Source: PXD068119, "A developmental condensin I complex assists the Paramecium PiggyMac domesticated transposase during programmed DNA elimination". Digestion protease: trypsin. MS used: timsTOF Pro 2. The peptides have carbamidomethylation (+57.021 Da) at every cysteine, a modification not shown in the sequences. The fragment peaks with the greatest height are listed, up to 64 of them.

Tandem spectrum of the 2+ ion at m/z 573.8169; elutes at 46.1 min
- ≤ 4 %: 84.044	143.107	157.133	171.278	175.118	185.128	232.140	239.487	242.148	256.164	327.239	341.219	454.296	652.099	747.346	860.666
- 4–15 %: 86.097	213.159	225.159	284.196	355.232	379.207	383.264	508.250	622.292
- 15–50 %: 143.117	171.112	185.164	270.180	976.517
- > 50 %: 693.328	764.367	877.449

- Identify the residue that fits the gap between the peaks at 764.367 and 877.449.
  Observed difference: 113.082. Matching residue: leucine or isoleucine (L/I). Residue mass: 113.084.

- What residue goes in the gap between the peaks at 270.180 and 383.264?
  Observed difference: 113.084. Matching residue: leucine or isoleucine (L/I). Residue mass: 113.084.

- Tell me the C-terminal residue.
  Residue: arginine (R).

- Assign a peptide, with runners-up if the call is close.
  AVVLAANEFGR [very strong, 99%]

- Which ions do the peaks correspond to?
  84.04 → imm(E-H2O)
86.10 → imm(L/I)
143.12 → a(2)
157.13 → int. LA-CO
171.11 → b(2)
175.12 → y(1)
185.13 → int. LA
185.16 → int. VL-CO
213.16 → int. VL
232.14 → y(2)
256.16 → int. LAA
270.18 → b(3)
284.20 → int. VLA
355.23 → int. VLAA
379.21 → y(3)
383.26 → b(4)
454.30 → b(5)
508.25 → y(4)
622.29 → y(5)
693.33 → y(6)
747.35 → y(7)-NH3
764.37 → y(7)
877.45 → y(8)
976.52 → y(9)

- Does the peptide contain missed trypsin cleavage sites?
  There are none.